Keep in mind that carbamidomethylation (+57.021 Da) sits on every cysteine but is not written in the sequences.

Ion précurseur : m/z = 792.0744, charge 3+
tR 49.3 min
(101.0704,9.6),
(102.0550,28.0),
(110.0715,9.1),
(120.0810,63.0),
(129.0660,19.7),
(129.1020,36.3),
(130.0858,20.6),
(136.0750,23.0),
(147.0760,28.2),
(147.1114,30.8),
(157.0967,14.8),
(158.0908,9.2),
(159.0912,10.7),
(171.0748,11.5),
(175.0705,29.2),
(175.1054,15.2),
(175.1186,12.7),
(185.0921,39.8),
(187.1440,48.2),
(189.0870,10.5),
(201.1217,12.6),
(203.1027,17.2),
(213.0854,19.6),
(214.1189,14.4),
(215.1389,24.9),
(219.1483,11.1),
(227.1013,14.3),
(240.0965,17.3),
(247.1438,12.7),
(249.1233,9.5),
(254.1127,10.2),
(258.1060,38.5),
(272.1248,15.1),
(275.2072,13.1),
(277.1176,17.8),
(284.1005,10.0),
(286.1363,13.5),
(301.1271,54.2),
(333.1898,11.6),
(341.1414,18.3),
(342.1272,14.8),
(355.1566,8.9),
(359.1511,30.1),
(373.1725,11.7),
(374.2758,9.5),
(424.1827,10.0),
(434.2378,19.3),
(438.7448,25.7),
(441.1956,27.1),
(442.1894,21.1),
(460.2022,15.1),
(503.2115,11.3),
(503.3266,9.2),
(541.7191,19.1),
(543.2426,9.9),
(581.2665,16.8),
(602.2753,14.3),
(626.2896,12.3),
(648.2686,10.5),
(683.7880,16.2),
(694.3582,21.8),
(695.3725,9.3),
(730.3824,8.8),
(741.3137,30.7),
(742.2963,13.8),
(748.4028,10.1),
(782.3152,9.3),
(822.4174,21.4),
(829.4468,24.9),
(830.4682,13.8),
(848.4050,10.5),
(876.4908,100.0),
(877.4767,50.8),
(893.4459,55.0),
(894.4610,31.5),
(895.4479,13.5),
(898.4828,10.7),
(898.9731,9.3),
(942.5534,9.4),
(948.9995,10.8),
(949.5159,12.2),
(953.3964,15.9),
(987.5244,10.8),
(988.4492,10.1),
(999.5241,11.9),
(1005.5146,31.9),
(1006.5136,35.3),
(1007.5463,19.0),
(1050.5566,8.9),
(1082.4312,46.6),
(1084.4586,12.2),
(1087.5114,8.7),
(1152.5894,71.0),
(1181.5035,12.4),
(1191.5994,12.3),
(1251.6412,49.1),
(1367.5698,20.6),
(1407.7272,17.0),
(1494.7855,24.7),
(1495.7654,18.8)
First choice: SSTTTTSTLSGVVFEPFEEVKK [99%]
Chemical formula: C105H168N24O38
Calculated monoisotopic mass: 2373.1951 Da
Share of listed intensity explained: 38%
Bonds covered: 14 of 21
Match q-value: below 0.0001
Neutral mass: 2373.201 Da
Fragment annotation: imm E at 102.0550 | imm F at 120.0810 | y1-H2O at 129.1020 | y1-NH3 at 130.0858 | a2 at 147.0760 | y1 at 147.1114 | b2 at 175.0705 | b3-H2O at 258.1060 | y2 at 275.2072 | b4-H2O at 359.1511 | y3 at 374.2758 | y7++ at 438.7448 | b5-H2O at 460.2022 | internal EPFE at 503.2115 | y4 at 503.3266 | y12-H2O++ at 695.3725 | y7 at 876.4908 | y16++ at 898.4828 | y17++ at 948.9995 | y8-H2O at 987.5244 | y18++ at 999.5241 | y8 at 1005.5146 | y8 iso1 at 1006.5136 | y9 at 1152.5894 | y10 at 1251.6412 | y12 at 1407.7272 | y13 at 1494.7855

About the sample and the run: Species: Arabidopsis thaliana. Experimental condition: strain: Col-0; material: seedling nuclei; time: 15-day-old seedlings; medium: MS medium with 1% sucrose; extract: nuclear protein extract. Proteins were cut into peptides with trypsin. Data acquired on Q Exactive Plus.